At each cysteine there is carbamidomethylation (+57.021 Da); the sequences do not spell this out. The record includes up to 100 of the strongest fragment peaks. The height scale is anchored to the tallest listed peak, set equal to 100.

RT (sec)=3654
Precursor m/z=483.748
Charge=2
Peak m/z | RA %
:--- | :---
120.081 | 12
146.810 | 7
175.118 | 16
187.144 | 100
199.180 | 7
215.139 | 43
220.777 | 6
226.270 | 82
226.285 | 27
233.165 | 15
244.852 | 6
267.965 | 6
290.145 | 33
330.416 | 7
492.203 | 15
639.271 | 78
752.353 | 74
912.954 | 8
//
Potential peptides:
1. TLIFSDDR 99%
Modified residues: none
Explained intensity: 69%
Peak annotations:
mz,ion
175.118,y1+
290.145,y2+
492.203,y4+
639.271,y5+
752.353,y6+
215.139,b2+
187.144,a2+
120.081,imm. F

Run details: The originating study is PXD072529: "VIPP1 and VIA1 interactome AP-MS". The study's record names Synechocystis sp. PCC 6803 and Chlamydomonas reinhardtii. Recorded for this sample: extract: co-immunoprecipitation eluate, in-gel trypsin digest. Peptides were generated by digestion with trypsin. Tandem mass spectra were obtained by HCD.